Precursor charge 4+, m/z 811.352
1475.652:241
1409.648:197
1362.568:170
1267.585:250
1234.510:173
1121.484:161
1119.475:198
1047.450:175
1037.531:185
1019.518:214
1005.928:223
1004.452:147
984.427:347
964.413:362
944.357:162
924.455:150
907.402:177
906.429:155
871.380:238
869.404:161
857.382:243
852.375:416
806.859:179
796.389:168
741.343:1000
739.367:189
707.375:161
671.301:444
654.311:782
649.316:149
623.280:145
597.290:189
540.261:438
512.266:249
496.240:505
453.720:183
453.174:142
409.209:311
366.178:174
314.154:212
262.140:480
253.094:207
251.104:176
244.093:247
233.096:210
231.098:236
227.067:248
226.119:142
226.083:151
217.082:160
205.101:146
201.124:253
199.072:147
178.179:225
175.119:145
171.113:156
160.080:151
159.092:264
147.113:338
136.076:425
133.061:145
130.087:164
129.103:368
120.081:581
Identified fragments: 120.081 F immonium; 129.103 y1-18; 130.087 y1-17; 147.113 y1; 159.092 W immonium; 171.113 int(VA); 199.072 int(DT-18); 201.124 int(TV); 205.101 a2; 217.082 int(DT); 231.098 int(TE); 233.096 b2; 244.093 int(N(+0.98)Q); 262.140 y2; 314.154 b3-18; 409.209 y3; 453.174 int(HEAD); 496.240 y4; 512.266 a5; 540.261 b5; 597.290 y5; 654.311 y6; 671.301 b6; 741.343 y7; 806.859 b13(2+); 852.375 y8-17; 857.382 b7; 869.404 y8; 871.380 b14(2+); 964.413 b16(2+); 984.427 y9; 1004.452 b8; 1005.928 b17-18(2+); 1119.475 b9; 1234.510 b10; 1362.568 b11; 1475.652 b12
Peptide candidates:
  MTVAHMWFDN(+0.98)QIHEADTTEDQSGTSFDK - favoured, 65%
  MTVAHMWFDNQ(+0.98)IHEADTTEDQSGTSFDK - outside chance, 35%
The fragments leave the site open.
Observed mass: 3241.379 Da

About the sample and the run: Sample details: organism: Mus musculus; material: brain; treatment: sialidase. Protease for the digest: trypsin. Measured on Orbitrap Fusion Lumos (HCD).